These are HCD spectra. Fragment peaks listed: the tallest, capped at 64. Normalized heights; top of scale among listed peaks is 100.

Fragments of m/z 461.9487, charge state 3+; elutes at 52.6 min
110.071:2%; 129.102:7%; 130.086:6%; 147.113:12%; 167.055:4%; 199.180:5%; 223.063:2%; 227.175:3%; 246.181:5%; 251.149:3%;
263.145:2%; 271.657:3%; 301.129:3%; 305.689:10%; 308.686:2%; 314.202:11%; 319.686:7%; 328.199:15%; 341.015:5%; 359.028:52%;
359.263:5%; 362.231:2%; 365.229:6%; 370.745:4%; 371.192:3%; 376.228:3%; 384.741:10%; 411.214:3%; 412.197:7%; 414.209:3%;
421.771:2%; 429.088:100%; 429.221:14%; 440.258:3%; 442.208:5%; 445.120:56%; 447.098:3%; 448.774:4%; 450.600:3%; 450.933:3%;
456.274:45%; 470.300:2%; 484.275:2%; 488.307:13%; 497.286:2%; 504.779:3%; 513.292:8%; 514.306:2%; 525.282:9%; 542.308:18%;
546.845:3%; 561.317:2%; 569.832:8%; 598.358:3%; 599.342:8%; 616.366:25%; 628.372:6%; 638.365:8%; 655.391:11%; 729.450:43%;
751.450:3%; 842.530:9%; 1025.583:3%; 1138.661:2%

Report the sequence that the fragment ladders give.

The precursor ion at m/z 461.9487 carries charge 3+, so its neutral mass is 1382.824 Da.

The y series goes from the C-terminus, and its starting value is water plus a proton (19.018):
y1 147.113: +128.095 = K
y2 246.181: +99.068 = V
y3 359.263: +113.082 = L/I
y4 488.307: +129.044 = E
y5 616.366: +128.059 = Q
y6 729.450: +113.084 = L/I
y7 842.530: +113.080 = L/I
What remains between the final y ion and the whole peptide (MH+)? 541.30 = an unread stretch

b ladder, read from the N-terminal end, beginning with a proton (1.007):
b(n) 429.221: +428.214 = an unread stretch
b(n) 542.308: +113.087 = L/I
b(n) 655.391: +113.083 = L/I
b(n) 1025.583: +370.192 = an unread stretch
b(n) 1138.661: +113.078 = L/I
Between the last b ion and the whole peptide (MH+ - H2O): 227.16 = a gap (could be K + V, in either order)

Sequence with mass gaps: <gap 428.214>LLLQELVK. Any L could be I.

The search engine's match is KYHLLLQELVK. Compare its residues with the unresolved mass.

The gap of 428.214 is KYH, calculated 428.217.
Its calculated mass is 1382.829 Da, and the precursor gives 1382.824.

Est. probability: 99%
Peak assignments: 456.274: parent-NH3³⁺ | 729.450: y6 | 616.366: y5 | 542.308: b4 | 328.199: b5²⁺ | 429.221: b3 | 488.307: y4 | 147.113: y1 | 655.391: b5 | 384.741: b6²⁺ | 525.282: b4-NH3 | 842.530: y7 | 599.342: y5-NH3 | 638.365: b5-NH3 | 513.292: b8²⁺ | 569.832: b9²⁺ | 129.102: y1-H2O | 319.686: b5-NH3²⁺ | 412.197: b3-NH3 | 365.229: y6²⁺ | 130.086: y1-NH3 | 628.372: y10²⁺ | 359.263: y3 | 199.180: LL-CO internal | 246.181: y2 | 448.774: b7²⁺ | 227.175: LL internal | 1025.583: b8 | 271.657: b4²⁺ | 440.258: b7-NH3²⁺ | 371.192: LQE internal | 504.779: b8-NH3²⁺ | 301.129: YH internal | 598.358: y5-H2O | 376.228: b6-NH3²⁺ | 251.149: HL internal | 751.450: b6-NH3 | 546.845: y9²⁺ | 411.214: b3-H2O | 110.071: imm H | 484.275: LLQE internal | 421.771: y7²⁺ | 263.145: b4-NH3²⁺ | 470.300: y4-H2O | 308.686: y5²⁺ | 561.317: b9-NH3²⁺ | 1138.661: b9